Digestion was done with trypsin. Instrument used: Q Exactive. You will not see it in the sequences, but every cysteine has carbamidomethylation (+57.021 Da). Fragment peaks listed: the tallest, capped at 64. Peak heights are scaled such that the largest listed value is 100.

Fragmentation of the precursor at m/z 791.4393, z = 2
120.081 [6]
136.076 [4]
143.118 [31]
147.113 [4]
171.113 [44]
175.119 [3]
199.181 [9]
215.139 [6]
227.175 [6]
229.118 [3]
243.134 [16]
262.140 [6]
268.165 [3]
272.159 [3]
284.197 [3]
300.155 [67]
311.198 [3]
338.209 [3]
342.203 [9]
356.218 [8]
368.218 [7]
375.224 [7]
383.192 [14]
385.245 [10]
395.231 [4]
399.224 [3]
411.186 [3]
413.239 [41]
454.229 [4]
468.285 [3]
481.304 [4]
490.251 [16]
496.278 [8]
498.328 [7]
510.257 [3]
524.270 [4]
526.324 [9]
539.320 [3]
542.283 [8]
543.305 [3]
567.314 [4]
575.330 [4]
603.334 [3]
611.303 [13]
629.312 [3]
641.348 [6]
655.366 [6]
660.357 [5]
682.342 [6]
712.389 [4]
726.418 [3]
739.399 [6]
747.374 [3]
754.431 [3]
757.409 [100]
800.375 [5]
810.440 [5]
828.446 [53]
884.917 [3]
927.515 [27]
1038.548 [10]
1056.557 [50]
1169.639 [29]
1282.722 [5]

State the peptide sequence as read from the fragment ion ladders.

A neutral mass of 1580.864 Da follows from the precursor at m/z 791.4393 with charge 2+.

y fragments, read from the C-terminus, starting with one water and one proton (19.018):
y1 147.113: +128.095 = K
y2 262.140: +115.027 = D
y3 375.224: +113.084 = L/I
y4 490.251: +115.027 = D
y5 603.334: +113.083 = L/I
y6 660.357: +57.023 = G
y7 757.409: +97.052 = P
y8 828.446: +71.037 = A
y9 927.515: +99.069 = V
y10 1056.557: +129.042 = E
y11 1169.639: +113.082 = L/I
y12 1282.722: +113.083 = L/I
From the last y ion to the whole peptide (MH+): 299.15 = a mass that would fit L/I + W

Here is the b series, read from the N-terminus and starting from a proton (1.007):
b2 171.113: +170.106 = a mass that would fit A + V, or G + L/I
b3 300.155: +129.042 = E
b4 413.239: +113.084 = L/I
b5 526.324: +113.085 = L/I
b6 655.366: +129.042 = E
b7 754.431: +99.065 = V

These steps get as far as [gap 170.106]ELLEVAPGLDLDK, leaving the gaps open. Read L as L or I.

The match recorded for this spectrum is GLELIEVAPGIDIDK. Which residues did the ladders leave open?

170.106 = GL (calculated 170.106)
The whole peptide comes to 1580.866 Da, against 1580.864 measured.

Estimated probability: 99%
Matched peaks: 147.113 is y1 | 262.140 is y2 | 375.224 is y3 | 490.251 is y4 | 603.334 is y5 | 660.357 is y6 | 757.409 is y7 | 828.446 is y8 | 927.515 is y9 | 1056.557 is y10 | 1169.639 is y11 | 1282.722 is y12 | 171.113 is b2 | 300.155 is b3 | 413.239 is b4 | 526.324 is b5 | 655.366 is b6 | 754.431 is b7 | 739.399 is y7-18 | 810.440 is y8-18 | 1038.548 is y10-18 | 395.231 is b4-18 | 143.118 is a2 | 272.159 is a3 | 385.245 is a4 | 498.328 is a5 | 199.181 is internal LI-28 | 215.139 is internal LE-28 | 227.175 is internal LI | 229.118 is internal EV | 243.134 is internal LE | 268.165 is internal VAP | 338.209 is internal LEL-18 | 342.203 is internal IEV | 356.218 is internal LEL | 383.192 is internal PGID | 399.224 is internal GIDI | 496.278 is internal PGIDI | 611.303 is internal PGIDID